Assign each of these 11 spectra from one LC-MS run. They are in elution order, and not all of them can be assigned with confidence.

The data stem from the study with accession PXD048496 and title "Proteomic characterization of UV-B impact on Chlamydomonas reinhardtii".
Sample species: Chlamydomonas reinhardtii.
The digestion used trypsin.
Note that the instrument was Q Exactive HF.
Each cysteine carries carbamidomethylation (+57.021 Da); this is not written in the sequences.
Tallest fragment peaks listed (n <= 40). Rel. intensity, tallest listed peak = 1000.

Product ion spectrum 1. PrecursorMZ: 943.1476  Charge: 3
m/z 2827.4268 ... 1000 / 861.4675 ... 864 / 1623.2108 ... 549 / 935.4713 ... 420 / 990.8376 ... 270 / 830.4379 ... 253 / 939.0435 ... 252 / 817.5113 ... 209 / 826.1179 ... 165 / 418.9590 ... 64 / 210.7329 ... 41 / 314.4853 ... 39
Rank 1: ARPVTQAHPPSSQQQQQQGGLQTAQR
Confidence in the match: 60%
Lower-ranked matches: another sequence or form, 40%
Fragment annotation:
830.44 → y8
861.47 → b8
935.47 → b17^2
2827.43 → prec

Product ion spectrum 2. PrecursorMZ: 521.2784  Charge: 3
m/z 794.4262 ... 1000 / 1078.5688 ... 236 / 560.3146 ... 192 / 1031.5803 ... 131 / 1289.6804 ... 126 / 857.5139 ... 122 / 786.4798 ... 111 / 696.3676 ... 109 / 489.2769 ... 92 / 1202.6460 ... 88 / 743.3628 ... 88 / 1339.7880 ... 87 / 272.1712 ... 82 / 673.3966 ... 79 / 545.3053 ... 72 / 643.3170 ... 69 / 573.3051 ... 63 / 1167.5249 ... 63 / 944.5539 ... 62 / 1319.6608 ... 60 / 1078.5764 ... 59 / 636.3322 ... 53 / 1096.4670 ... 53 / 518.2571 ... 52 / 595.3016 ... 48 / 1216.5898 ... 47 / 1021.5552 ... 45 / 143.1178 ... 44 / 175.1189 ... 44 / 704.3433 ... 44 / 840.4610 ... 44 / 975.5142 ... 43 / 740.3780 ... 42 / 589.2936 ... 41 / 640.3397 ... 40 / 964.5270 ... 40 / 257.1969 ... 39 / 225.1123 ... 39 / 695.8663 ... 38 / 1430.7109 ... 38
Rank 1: IQGGQGGGLPHAGSGIR
Confidence in the match: 90%
Residues whose order the peaks leave open: I1-Q5, G8-L9, P10-H11, G13-I16
Fragment annotation:
175.12 → y1 +R
489.28 → y5
560.31 → y6 +A
794.43 → y8 +PH
964.53 → y10 +GL
1021.56 → y11 +G
1078.58 → y12 +G
595.30 → y13-NH3^2
1430.71 → y16-H2O
Probable co-eluting peptide: AVTSGNSSALKEQLR (3+), giving y4 545.31, y5 673.40, y6 786.48, y7 857.51, y8 944.55, y9 1031.58, y11 1202.65, y12 1289.68

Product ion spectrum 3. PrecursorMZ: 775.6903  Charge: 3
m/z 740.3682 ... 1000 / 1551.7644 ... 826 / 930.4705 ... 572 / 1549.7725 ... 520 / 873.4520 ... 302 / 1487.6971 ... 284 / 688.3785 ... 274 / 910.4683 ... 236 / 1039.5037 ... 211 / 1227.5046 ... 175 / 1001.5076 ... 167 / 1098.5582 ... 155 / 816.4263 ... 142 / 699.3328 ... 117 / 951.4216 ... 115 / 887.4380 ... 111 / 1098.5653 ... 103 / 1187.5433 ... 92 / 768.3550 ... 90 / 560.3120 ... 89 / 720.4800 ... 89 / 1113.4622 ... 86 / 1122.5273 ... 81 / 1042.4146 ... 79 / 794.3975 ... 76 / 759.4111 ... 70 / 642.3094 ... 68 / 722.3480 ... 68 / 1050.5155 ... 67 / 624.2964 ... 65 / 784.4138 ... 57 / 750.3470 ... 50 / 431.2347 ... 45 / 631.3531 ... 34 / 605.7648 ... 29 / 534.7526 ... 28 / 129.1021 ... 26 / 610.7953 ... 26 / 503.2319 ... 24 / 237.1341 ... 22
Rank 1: VHCDLDTSGGAGGPAGGGAGAGGLTGR
Confidence in the match: 90%
Residues whose order the peaks leave open: V1-H2, C3-G10, G22-R27
Fragment annotation:
560.31 → y6
631.35 → y7 +A
688.38 → y8 +G
759.41 → y9 +A
816.43 → y10 +G
873.45 → y11 +G
930.47 → y12 +G
1001.51 → y13 +A
1098.57 → y14 +P
237.13 → b2 +VH
1042.41 → b10
1113.46 → b11 +A
1227.50 → b13 +GG

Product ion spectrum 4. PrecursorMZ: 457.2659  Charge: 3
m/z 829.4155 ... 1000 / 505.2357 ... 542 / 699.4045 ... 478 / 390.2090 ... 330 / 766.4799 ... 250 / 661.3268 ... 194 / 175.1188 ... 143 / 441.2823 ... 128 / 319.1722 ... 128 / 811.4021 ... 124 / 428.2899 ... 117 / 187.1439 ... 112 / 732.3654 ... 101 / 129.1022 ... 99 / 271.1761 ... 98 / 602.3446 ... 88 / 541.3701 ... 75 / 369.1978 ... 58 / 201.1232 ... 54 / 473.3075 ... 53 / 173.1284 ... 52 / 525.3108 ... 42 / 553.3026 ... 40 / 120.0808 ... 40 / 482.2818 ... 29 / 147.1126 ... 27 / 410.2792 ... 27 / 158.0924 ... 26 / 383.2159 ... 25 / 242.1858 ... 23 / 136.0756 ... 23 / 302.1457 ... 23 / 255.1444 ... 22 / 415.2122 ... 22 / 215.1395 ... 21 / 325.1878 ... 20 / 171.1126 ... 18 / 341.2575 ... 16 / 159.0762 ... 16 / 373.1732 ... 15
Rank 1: ISLKVPAGVDAGSR
Confidence in the match: 99%
Residues whose order the peaks leave open: I1-S2, L3-V5, G12-S13
Fragment annotation:
175.12 → y1 +R
319.17 → y3 +GS
390.21 → y4 +A
505.24 → y5 +D
661.33 → y7 +GV
732.37 → y8 +A
829.42 → y9 +P
415.21 → y9^2
201.12 → b2 +IS
541.37 → b5 +LKV
766.48 → b8 +PAG
158.09 → y1-NH3
302.15 → y3-NH3
811.40 → y9-H2O
482.28 → b10-NH3^2
173.13 → a2
242.19 → int. LK
325.19 → int. VPAG
428.29 → int. SLKV

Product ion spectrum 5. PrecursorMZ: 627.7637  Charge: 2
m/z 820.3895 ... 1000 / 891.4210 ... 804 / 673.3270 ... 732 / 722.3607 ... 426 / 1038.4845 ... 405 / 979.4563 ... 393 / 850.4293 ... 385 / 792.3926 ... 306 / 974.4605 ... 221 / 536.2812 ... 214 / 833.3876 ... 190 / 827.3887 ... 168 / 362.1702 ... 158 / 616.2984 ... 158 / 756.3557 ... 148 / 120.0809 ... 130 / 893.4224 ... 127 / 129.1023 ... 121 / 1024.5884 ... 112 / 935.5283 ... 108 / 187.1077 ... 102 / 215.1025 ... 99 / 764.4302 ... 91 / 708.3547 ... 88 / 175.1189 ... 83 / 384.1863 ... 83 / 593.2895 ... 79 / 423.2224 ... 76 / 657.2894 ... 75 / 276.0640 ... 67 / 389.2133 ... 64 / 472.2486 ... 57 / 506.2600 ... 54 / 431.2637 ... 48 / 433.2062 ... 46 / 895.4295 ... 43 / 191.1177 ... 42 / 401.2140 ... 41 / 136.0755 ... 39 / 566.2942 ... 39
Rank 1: DCEQWFVDR
Confidence in the match: 99%
Residues whose order the peaks leave open: D1-C2, E3-Q4, V7-D8
Fragment annotation:
175.12 → y1 +R
389.21 → y3 +VD
536.28 → y4 +F
722.36 → y5 +W
979.46 → y7 +EQ
276.06 → b2 +DC
833.39 → y6-NH3
120.08 → imm(F)
Probable co-eluting peptide: DVFAFGGSAPER (2+), giving b2 215.10, b3 362.17, y3 401.21, b4 433.21, y4 472.25, y7 673.33, y8 820.39

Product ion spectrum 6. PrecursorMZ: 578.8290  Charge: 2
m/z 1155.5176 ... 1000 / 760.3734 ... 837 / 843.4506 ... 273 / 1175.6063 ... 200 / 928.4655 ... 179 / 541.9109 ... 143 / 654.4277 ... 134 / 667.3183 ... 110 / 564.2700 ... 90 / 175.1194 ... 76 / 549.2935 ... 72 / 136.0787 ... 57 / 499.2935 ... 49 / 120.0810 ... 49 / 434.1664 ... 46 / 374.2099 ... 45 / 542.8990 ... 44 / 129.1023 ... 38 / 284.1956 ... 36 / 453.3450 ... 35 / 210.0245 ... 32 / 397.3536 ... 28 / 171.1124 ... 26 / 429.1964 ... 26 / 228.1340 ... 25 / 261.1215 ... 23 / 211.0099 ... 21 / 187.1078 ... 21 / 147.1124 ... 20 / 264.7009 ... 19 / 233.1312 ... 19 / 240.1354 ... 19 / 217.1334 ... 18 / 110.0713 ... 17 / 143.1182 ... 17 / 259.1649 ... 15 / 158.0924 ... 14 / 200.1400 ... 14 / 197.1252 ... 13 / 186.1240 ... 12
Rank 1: GLLLPLCQSR
Confidence in the match: 90%
Residues whose order the peaks leave open: G1-L2, P5-S9
Fragment annotation:
175.12 → y1 +R
760.37 → y6
171.11 → b2 +GL
284.20 → b3 +L
158.09 → y1-NH3
143.12 → a2

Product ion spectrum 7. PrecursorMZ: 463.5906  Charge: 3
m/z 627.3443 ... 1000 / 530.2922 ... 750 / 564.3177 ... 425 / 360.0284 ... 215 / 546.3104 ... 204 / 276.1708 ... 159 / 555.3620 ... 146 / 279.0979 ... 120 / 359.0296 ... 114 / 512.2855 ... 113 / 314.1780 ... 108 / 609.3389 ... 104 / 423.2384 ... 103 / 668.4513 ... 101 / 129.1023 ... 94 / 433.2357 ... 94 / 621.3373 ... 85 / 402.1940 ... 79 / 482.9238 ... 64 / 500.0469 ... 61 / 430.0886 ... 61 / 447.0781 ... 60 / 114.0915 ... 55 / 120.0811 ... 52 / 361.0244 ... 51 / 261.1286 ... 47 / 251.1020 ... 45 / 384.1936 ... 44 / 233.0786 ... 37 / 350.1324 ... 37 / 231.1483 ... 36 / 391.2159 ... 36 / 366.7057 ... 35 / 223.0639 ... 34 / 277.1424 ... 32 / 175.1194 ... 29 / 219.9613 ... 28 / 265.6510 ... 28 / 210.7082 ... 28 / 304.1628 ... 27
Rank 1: (+42.01)-VFKFPTPPGTQK
Confidence in the match: 90%
Residues whose order the peaks leave open: V1-F4, P5-T6, G9-K12
Fragment annotation:
433.24 → y4
530.29 → y5 +P
265.65 → y5^2
627.34 → y6 +P
314.18 → y6^2
564.32 → b4
129.10 → y1-H2O
512.29 → y5-H2O
609.34 → y6-H2O
546.31 → b4-H2O
114.09 → a1
276.17 → int. FK
423.24 → int. FKF
120.08 → imm(F)

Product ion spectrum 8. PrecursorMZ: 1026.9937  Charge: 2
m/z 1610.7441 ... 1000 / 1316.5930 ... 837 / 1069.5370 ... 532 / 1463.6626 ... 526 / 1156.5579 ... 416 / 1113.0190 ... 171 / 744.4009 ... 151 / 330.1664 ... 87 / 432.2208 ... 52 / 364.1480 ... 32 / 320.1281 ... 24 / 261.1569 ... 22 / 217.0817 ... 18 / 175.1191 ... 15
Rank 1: TDIIFFCSPNNPTGAAATR
Confidence in the match: 99%
Residues whose order the peaks leave open: T1-D2, P9-N11, P12-T18
Fragment annotation:
175.12 → y1 +R
744.40 → y8
1069.54 → y11 +PNN
1156.56 → y12 +S
1316.59 → y13 +C
1463.66 → y14 +F
1610.74 → y15 +F
217.08 → b2 +TD
330.17 → b3 +I

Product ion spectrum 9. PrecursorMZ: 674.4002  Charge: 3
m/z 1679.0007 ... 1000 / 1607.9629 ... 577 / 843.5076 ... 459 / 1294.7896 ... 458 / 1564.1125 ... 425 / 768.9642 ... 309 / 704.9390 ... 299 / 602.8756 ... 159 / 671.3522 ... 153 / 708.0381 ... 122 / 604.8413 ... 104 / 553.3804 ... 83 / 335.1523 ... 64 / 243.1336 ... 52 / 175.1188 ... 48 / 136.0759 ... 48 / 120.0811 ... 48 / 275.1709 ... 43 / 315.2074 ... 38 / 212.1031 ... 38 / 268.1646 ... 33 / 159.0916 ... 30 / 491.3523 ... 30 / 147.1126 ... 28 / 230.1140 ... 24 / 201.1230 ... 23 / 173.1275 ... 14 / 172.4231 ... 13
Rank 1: ASALAAELGLTRPQVVAVVR
Confidence in the match: 90%
Residues whose order the peaks leave open: A1-A3, E7-L8, G9-V19
Fragment annotation:
175.12 → y1 +R
1294.79 → y12
768.96 → y14^2 +EL
1607.96 → y15 +A
1679.00 → y16 +A
230.11 → b3 +ASA
212.10 → b3-H2O
243.13 → int. EL

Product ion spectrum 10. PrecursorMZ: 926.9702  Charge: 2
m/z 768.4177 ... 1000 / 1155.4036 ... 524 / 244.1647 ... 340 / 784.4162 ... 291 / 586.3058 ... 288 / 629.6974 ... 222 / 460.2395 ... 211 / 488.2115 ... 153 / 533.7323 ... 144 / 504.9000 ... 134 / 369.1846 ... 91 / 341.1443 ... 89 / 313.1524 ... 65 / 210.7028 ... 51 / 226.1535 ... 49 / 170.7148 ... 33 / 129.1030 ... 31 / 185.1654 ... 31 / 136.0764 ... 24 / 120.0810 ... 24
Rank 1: (-17.03)-QTGAFAEQAVVPAPAAWR
Confidence in the match: 60%
Lower-ranked matches: another sequence or form, 40%
Fragment annotation:
768.42 → y7
341.14 → b4
488.21 → b5 +F
313.15 → a4
120.08 → imm(F)

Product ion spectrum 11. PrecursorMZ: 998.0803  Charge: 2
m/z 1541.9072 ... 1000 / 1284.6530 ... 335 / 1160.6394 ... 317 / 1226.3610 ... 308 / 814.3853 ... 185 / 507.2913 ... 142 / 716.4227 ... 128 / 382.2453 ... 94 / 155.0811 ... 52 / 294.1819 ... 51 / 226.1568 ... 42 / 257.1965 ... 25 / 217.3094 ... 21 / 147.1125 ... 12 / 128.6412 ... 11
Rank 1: VTPGVPGVKPVVIELTDFK
Confidence in the match: 60%
Lower-ranked matches: another sequence or form, 40%
Fragment annotation:
147.11 → y1 +K
294.18 → y2 +F
1160.64 → y10
1541.91 → y14
155.08 → int. PG
226.16 → int. KP
382.25 → int. PGVK
507.29 → int. PGVPGV